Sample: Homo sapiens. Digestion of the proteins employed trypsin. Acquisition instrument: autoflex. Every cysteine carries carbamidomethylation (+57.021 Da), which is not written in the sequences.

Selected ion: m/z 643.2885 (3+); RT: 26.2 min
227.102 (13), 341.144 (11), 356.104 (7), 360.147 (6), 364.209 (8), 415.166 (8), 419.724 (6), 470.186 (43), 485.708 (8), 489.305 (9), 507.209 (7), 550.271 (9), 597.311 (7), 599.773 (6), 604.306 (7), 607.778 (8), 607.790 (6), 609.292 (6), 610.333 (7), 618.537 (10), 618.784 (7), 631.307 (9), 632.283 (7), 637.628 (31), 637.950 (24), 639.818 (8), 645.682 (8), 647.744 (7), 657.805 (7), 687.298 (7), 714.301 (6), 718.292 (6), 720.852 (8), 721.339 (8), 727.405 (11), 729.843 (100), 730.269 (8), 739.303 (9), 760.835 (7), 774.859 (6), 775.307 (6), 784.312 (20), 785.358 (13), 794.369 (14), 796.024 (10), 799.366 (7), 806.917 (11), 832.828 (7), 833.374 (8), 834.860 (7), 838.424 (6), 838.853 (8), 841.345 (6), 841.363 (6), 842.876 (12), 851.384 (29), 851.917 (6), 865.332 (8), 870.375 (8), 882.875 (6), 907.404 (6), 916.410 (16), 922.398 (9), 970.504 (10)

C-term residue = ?
It is lysine (K).

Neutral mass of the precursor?
Taking the proton mass 1.00728 off the m/z and then multiplying by 3 gives 1926.844 Da.

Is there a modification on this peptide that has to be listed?
None to report.

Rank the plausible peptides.
* PENEPFDEDQHTQITK (confidence 99%)

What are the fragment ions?
227.102 is b2 | 341.144 is b3 | 364.209 is y6 2+ | 419.724 is y7-NH3 2+ | 470.186 is b4 | 489.305 is y4 | 550.271 is y9 2+ | 607.790 is y10 2+ | 637.628 is p-NH3 3+ | 714.301 is b6 | 720.852 is y12-H2O 2+ | 721.339 is y12-NH3 2+ | 727.405 is y6 | 729.843 is y12 2+ | 775.307 is b13-H2O 2+ | 784.312 is b13 2+ | 785.358 is y13-H2O 2+ | 794.369 is y13 2+ | 842.876 is y14-NH3 2+ | 851.384 is y14 2+ | 882.875 is b15-NH3 2+ | 907.404 is y15-NH3 2+ | 970.504 is y8

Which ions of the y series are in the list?
y4, y6, y8, y9, y10, y12, y13 and y14.

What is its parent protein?
Phosphatidylinositol 3,4,5-trisphosphate 3-phosphatase and dual-specificity protein phosphatase PTEN (PTEN, P60484), residues 387 to 402.